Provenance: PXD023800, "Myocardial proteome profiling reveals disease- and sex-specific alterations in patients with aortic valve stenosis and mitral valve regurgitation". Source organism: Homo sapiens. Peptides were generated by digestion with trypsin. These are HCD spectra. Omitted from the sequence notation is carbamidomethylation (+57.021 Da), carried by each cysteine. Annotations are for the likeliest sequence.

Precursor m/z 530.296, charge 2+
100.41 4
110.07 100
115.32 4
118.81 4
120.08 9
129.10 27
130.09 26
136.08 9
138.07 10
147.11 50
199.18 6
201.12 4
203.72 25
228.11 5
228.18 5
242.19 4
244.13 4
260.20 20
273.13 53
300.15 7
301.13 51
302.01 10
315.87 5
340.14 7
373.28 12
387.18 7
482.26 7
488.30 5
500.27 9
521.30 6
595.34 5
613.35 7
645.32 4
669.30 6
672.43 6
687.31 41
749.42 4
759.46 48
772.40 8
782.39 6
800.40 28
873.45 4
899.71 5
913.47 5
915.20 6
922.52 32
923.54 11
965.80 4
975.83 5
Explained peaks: imm. H = 110.07, y1-H2O = 129.10, y1-NH3 = 130.09, imm. Y = 136.08, y1 = 147.11, internal-SL = 201.12, y2-H2O = 242.19, y2 = 260.20, a2 = 273.13, internal-LAD = 300.15, b2 = 301.13, y3 = 373.28, internal-SLAD = 387.18, y4 = 488.30, parent-H2O^2 = 521.30, b6-H2O = 669.30, y6 = 672.43, b6 = 687.31, y7 = 759.46, a7 = 772.40, b7-H2O = 782.39, b7 = 800.40, b8 = 913.47, y8 = 922.52
Putative IDs:
#1 HYSLADLLK, 99%
Molecular formula: C49H78N12O14
Calculated monoisotopic mass: 1058.5760 Da
Intensity explained: 77%
Species: Homo sapiens
Order taken from the database: L4-A5